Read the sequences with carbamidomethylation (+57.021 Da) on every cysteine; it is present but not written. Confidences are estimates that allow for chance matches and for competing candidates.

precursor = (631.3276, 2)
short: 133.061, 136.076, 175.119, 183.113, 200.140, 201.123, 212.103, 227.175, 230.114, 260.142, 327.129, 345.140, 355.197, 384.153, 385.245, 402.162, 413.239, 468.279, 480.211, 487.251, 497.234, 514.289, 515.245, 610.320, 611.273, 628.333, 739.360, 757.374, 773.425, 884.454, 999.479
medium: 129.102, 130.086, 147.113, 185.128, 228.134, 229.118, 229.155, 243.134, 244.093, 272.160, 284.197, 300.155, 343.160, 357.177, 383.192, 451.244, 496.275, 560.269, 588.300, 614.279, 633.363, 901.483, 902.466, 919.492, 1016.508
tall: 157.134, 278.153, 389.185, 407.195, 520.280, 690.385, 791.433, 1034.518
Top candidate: (+43.01)-ALDQTGLLEMK [confident]
Monoisotopic mass: 1260.6384 Da; Share of listed intensity explained: 70%; Bond coverage: 9 of 10; Order not fixed by the main ion series: A1-L2
Fragment annotation: {"147.113": "y1", "278.153": "y2", "407.195": "y3", "520.280": "y4", "633.363": "y5", "690.385": "y6", "791.433": "y7", "919.492": "y8", "1034.518": "y9", "228.134": "b2", "343.160": "b3", "129.102": "y1-H2O", "130.086": "y1-NH3", "260.142": "y2-H2O", "389.185": "y3-H2O", "773.425": "y7-H2O", "901.483": "y8-H2O", "902.466": "y8-NH3", "451.244": "y8-H2O^2", "1016.508": "y9-H2O", "611.273": "b6-H2O", "200.140": "a2", "201.123": "int(LD-CO)", "212.103": "int(QT-H2O)", "227.175": "int(LL)", "229.118": "int(LD)", "230.114": "int(QT)", "243.134": "int(LE)", "244.093": "int(DQ)", "272.160": "int(TGL)", "284.197": "int(GLL)", "327.129": "int(DQT-H2O)", "345.140": "int(DQT)", "357.177": "int(LDQ)", "385.245": "int(TGLL)", "402.162": "int(DQTG)", "413.239": "int(GLLE)"}

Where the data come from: The sample is from Homo sapiens. Recorded for this sample: clinical group: histologically normal; time: adult; material: monocytes; extract: basic reversed-phase peptide fractionation; method: basic reversed-phase fractionation, LTQ Orbitrap Elite; fraction: 10. Tandem mass spectra were obtained by HCD.